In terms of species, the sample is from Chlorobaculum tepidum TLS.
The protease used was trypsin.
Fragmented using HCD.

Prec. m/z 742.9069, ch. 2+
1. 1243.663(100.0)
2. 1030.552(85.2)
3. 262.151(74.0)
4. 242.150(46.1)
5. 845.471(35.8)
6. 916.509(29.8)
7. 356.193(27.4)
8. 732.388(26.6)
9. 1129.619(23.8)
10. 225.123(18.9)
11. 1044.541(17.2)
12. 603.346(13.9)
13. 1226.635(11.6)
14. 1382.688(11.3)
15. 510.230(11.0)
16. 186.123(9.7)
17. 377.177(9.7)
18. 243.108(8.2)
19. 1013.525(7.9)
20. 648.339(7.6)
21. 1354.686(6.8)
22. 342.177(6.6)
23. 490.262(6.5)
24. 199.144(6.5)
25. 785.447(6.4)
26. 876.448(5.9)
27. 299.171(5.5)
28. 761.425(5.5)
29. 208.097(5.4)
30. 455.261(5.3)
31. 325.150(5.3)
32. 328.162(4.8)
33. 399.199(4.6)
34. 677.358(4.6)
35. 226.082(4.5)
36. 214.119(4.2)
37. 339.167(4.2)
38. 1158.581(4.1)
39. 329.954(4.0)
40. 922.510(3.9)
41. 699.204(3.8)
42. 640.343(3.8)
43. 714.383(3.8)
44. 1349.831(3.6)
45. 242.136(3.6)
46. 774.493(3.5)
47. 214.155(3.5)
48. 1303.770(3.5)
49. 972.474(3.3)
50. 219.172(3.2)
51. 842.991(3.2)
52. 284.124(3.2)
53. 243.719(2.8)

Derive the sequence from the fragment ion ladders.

Precursor at m/z 742.9069 and 2+, hence neutral mass 1483.799 Da.

y series, read from the C-terminus, beginning at water plus a proton (19.018):
y2 262.151: +243.133 = a gap consistent with D + K, or R + S
y3 377.177: +115.026 = D
y4 490.262: +113.085 = L/I
y5 603.346: +113.084 = L/I
y6 732.388: +129.042 = E
y7 845.471: +113.083 = L/I
y8 916.509: +71.038 = A
y9 1030.552: +114.043 = N
y10 1129.619: +99.067 = V
y11 1243.663: +114.044 = N
Delta (MH+ - last y): 241.14 = a gap consistent with L/I + Q

b ladder as read from the N-terminus, with a proton (1.007) as the base:
b2 242.150: +241.143 = a gap consistent with L/I + Q
b3 356.193: +114.043 = N
b4 455.261: +99.068 = V
b6 640.343: +185.082 = a gap consistent with A + N, or G + Q

These steps get as far as [gap 241.143]NVNALELLD[gap 243.133], leaving the gaps open. L stands for leucine or isoleucine, which have the same mass.

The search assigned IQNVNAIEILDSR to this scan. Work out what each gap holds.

241.143 Da is IQ, whose residues add up to 241.143.
243.133 Da is SR, whose residues add up to 243.133.
Peptide mass: 1483.799 Da (calculated).

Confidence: very high, 99%
Assigned peaks: {"1243.66": "y11+", "1030.55": "y9+", "262.15": "y2+", "242.15": "b2+", "845.47": "y7+", "916.51": "y8+", "356.19": "b3+", "732.39": "y6+", "1129.62": "y10+", "225.12": "b2-NH3+", "603.35": "y5+", "1226.64": "y11-NH3+", "186.12": "int. NV-CO", "377.18": "y3+", "243.11": "int. QN", "1013.53": "y9-NH3+", "1354.69": "y12-NH3+", "342.18": "int. QNV", "490.26": "y4+", "299.17": "int. NAI", "455.26": "b4+", "328.16": "int. NVN", "399.20": "int. NVNA", "677.36": "y12-H2O++", "214.12": "int. NV", "339.17": "b3-NH3+", "640.34": "b6+", "714.38": "y6-H2O+", "214.16": "a2+"}
Another precursor seems to contribute: VVENPADIGEAMLK, 2+, precursor 743.39. Ions: b2+ 199.14, y6+ 648.34, y7+ 761.43, y8+ 876.45, y10+ 1044.54, y11+ 1158.58